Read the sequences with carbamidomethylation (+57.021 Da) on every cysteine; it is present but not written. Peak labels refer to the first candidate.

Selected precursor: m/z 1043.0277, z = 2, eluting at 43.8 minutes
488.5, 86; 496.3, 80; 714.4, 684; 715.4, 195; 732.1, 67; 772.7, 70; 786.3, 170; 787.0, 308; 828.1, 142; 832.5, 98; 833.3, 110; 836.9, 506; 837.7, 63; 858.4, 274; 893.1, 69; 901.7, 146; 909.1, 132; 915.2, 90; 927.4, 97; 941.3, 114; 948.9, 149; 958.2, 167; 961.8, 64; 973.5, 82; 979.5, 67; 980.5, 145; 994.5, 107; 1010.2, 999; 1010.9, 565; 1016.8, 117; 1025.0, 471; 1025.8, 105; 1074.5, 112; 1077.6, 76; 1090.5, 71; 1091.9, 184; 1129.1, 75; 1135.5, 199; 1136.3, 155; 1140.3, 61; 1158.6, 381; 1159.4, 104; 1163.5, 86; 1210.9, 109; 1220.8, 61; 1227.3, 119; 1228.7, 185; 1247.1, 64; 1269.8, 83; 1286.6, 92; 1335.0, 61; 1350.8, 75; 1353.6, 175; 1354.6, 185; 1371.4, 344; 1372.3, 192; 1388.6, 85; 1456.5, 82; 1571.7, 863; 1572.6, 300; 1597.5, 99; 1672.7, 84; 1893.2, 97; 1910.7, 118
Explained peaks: y_4 = 488.5, y_6 +PE = 714.4, y_8 +GS = 858.4, y_9 +D = 973.5, y_11 +GQ = 1158.6, y_12 +Q = 1286.6, y_15 +PST = 1571.7, y_15²⁺ = 786.3, y_16 +T = 1672.7, y_16²⁺ = 836.9, y_17²⁺ +E = 901.7, y_18²⁺ +L = 958.2, b_9 = 927.4, b_12 +GQD = 1227.3, b_14 +GS = 1371.4, b_16 +PE = 1597.5, b_19 +SLI = 1910.7, y_11-H2O = 1140.3, y_18-H2O²⁺ = 948.9, b_5-H2O = 496.3, b_14-H2O = 1353.6, b_14-NH3 = 1354.6, y_6 M+1 = 715.4, y_11 M+1 = 1159.4, b_14 M+1 = 1372.3, y_15 M+1 = 1572.6
Likeliest peptide: AVLETPSTQGQDGSPESLIR, confident
Modified residues: none
Formula: C87H145N25O34
Calculated mass: 2084.0386 Da
Mass error: +1.1 ppm
Backbone bonds with an ion: 11 of 19
Protein: Cullin-9 (Cul9, Q80TT8)
Protein positions: 936-955
Organism: Mus musculus
Order taken from the database: A1-V2, P6-T8, G10-Q11, G13-S14, P15-E16, S17-I19

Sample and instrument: Sample species: Mus musculus. Sample details: run type: fraction series; material: testis; extract: phosphopeptides, SCX-IMAC enrichment; fraction: 6. Digestion protease: trypsin. Spectra were recorded on LTQ Orbitrap using CID fragmentation. Fragment masses are of low resolution, good to about 0.5 m/z.